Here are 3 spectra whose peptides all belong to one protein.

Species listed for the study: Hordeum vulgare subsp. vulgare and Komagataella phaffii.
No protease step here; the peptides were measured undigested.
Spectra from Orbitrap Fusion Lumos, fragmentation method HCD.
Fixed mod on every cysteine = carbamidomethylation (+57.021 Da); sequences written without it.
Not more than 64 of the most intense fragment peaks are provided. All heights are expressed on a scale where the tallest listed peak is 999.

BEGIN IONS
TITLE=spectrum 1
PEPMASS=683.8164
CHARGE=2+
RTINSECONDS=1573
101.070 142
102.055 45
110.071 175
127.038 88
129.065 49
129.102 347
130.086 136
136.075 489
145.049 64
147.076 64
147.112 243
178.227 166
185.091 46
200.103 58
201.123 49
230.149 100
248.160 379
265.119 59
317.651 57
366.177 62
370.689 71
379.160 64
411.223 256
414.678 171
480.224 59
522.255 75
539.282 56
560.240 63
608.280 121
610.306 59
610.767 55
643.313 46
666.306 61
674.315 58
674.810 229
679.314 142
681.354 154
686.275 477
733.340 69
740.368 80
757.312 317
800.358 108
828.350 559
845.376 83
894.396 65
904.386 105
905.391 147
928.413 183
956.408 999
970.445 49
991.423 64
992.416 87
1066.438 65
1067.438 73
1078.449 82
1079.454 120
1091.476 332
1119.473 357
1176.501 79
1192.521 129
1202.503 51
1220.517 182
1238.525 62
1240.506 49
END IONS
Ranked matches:
1. [Gln->pyro-Glu]-QERSSDAAQYTK | secure, 99%
Identified fragments:
147.11 y1
248.16 y2
411.22 y3
539.28 y4
681.35 y6
970.45 y9
686.28 b6
757.31 b7
379.16 b7++
828.35 b8
414.68 b8++
956.41 b9
1119.47 b10
560.24 b10++
1220.52 b11
610.77 b11++
129.10 y1-H2O
130.09 y1-NH3
230.15 y2-H2O
522.26 y4-NH3
1202.50 b11-H2O
800.36 a8
928.41 a9
1091.48 a10
1192.52 a11
674.81 prec-H2O++
200.10 internal-AQ
265.12 internal-YT
101.07 imm. Q
102.06 imm. E
136.08 imm. Y

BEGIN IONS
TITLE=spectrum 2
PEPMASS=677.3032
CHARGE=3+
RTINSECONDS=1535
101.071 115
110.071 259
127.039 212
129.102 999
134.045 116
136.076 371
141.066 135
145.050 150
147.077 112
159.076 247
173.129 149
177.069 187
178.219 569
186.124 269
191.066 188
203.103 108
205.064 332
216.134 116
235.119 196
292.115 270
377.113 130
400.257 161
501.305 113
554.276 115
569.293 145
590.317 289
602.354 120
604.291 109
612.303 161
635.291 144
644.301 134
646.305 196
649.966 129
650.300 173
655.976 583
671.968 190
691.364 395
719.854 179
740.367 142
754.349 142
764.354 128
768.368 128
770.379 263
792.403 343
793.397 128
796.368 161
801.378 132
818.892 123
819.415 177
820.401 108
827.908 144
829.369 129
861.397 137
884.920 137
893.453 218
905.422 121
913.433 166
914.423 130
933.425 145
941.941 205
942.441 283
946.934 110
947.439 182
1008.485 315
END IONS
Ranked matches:
1. M[Oxidation]GGDNTNTSKDTTTGKITGD | secure, 99%
Identified fragments:
134.05 y1
191.07 y2
292.12 y3
590.32 y6
691.36 y7
792.40 y8
893.45 y9
1008.49 y10
612.30 y12++
719.85 y14++
770.38 y15++
884.92 y17++
913.43 y18++
941.94 y19++
205.06 b2
377.11 b4
818.89 y16-NH3++
933.43 y19-NH3++
141.07 b2-CH4SO
861.40 b17-NH3++
177.07 a2
655.98 prec-CH4SO+++
400.26 internal-TGKI
942.44 y19++ iso1

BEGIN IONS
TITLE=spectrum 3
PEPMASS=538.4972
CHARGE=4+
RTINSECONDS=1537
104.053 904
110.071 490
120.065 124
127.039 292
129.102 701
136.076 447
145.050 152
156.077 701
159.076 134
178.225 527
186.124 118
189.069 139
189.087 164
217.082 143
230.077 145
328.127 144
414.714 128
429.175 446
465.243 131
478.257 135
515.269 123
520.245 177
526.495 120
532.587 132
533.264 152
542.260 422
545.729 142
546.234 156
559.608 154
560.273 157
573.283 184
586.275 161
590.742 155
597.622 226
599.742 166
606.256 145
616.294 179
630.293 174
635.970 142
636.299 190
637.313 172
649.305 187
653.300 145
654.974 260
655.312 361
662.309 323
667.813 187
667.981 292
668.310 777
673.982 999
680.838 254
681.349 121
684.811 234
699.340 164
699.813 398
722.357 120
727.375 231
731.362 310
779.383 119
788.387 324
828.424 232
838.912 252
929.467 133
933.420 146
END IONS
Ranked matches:
1. MGGDNTNTSKDTTTGKITGDH | secure, 99%
Identified fragments:
156.08 y1
328.13 y3
429.18 y4
542.26 y5
727.38 y7
828.42 y8
414.71 y8++
929.47 y9
465.24 y9++
573.28 y11++
637.31 y12++
680.84 y13++
731.36 y14++
788.39 y15++
838.91 y16++
559.61 y16+++
597.62 y17+++
635.97 y18+++
654.97 y19+++
673.98 y20+++
189.07 b2
722.36 y14-H2O++
779.38 y15-H2O++
159.08 internal-TG
186.12 internal-GK
189.09 internal-TS
217.08 internal-DT
230.08 internal-DN
104.05 imm. M
110.07 imm. H
655.31 y19+++ iso1

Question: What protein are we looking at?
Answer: Predicted protein (LOC123417063, F2DW12, Hordeum vulgare).

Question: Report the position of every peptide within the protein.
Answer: QERSSDAAQYTK (126-137), MGGDNTNTSKDTTTGKITGD (175-194), MGGDNTNTSKDTTTGKITGDH (175-195).

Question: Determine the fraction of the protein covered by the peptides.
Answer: 33/195 residues (17%).